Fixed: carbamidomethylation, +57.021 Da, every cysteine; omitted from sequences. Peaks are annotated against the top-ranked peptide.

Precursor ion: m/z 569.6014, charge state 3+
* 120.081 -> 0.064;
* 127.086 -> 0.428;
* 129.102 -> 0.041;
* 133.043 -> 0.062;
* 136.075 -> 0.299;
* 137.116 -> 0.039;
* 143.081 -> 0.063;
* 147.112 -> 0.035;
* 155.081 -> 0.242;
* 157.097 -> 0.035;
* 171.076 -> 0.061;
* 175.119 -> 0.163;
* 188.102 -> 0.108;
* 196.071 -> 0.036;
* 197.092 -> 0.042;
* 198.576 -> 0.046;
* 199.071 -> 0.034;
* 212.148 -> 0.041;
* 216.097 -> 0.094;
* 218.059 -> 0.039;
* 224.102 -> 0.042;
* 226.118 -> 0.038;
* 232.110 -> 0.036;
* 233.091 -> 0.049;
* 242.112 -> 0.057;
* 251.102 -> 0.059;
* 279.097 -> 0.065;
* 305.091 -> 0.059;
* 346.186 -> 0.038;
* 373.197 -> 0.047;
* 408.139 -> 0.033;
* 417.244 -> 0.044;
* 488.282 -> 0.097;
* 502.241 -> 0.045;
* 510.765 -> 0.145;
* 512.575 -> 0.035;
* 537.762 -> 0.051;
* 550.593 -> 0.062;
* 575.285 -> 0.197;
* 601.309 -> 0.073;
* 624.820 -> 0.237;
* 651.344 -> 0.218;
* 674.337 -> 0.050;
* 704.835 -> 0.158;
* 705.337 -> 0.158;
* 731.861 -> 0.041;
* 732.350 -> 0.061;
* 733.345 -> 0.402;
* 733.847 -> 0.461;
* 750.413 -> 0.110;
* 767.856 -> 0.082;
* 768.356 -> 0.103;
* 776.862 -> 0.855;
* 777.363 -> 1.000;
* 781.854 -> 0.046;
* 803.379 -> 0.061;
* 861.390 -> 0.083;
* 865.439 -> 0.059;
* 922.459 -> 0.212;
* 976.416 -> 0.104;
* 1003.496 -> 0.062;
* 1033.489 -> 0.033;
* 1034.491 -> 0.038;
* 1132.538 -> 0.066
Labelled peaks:
175.119,y1
346.186,y5++
510.765,y8++
575.285,y9++
624.820,y10++
704.835,y11++
733.345,y12++
776.862,y13++
550.593,y14+++
155.081,b2
242.112,b3
674.337,y5-NH3
803.379,y6-NH3
1003.496,y8-NH3
1132.538,y9-NH3
767.856,y13-H2O++
224.102,b3-H2O
127.086,a2
218.059,internal-GC
305.091,internal-SGC
133.043,imm C(cam)
705.337,y11++ M+1
733.847,y12++ M+1
768.356,y13-H2O++ M+1
777.363,y13++ M+1
Candidate: GPSGCVESLEVTCRR (99%)
Intensity explained: 66%; Cleavages seen: 9 of 14; Protein: Glutamine--tRNA ligase (QARS1, P47897); Protein positions: 653-667; Measured neutral mass: 1705.782 Da

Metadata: The material is from Homo sapiens. Recorded for this sample: strain: HEK293; material: cells; extract: total proteome; method: SILAC labelling; fraction: 08. Proteins were cut into peptides with trypsin. Acquired with HCD fragmentation.